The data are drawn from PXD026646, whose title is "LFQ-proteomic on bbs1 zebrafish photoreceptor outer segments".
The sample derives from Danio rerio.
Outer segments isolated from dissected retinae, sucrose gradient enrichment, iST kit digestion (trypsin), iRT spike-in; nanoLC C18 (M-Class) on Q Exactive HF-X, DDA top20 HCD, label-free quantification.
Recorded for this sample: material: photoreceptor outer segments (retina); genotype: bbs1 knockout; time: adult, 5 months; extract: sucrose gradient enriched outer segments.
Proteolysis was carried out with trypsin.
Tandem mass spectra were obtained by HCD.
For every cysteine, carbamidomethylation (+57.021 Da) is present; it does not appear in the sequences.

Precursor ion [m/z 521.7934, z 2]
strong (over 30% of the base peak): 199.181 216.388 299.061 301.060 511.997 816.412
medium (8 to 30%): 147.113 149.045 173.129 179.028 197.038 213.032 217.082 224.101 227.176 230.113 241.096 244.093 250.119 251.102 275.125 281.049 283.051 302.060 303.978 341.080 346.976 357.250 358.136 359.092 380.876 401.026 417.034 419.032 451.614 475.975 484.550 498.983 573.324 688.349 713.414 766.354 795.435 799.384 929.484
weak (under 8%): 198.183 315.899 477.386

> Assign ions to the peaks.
{"y1": 147.113, "y3": 357.250, "y5": 573.324, "y6": 688.349, "y7": 816.412, "b2": 227.176, "y7-NH3": 799.384, "b7-NH3": 766.354, "a2": 199.181}

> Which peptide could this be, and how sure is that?
ILQDDTPIK
Assignment confidence: 0.99
Next best: none

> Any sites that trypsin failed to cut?
No, none.

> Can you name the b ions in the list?
b2.

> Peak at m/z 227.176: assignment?
m/z: 227.176 | Ion: b2 | Description: the first 2 residues (IL), charge 1+